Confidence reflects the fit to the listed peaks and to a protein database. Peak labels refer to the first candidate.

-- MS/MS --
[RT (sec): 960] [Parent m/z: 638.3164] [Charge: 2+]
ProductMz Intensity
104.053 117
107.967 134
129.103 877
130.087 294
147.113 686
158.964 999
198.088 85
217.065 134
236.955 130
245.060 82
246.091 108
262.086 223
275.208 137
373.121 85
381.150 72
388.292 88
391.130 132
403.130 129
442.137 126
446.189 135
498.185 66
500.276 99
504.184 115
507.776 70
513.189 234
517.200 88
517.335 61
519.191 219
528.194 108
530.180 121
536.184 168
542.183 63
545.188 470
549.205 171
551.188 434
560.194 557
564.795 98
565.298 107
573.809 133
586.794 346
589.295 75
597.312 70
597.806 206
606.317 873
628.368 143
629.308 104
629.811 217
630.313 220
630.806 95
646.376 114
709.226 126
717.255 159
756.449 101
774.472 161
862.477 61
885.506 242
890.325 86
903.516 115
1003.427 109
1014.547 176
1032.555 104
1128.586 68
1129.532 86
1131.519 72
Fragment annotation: -
Match: none found
Precursor neutral mass: 1274.618 Da

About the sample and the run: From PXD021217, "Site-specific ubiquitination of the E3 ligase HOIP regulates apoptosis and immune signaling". Organism: Homo sapiens. Conditions of this sample: strain: HEK293T; material: cells; extract: GST-linear TUBE pulldown, in-gel tryptic digest. Cleaved with trypsin. Acquired on Q Exactive with HCD.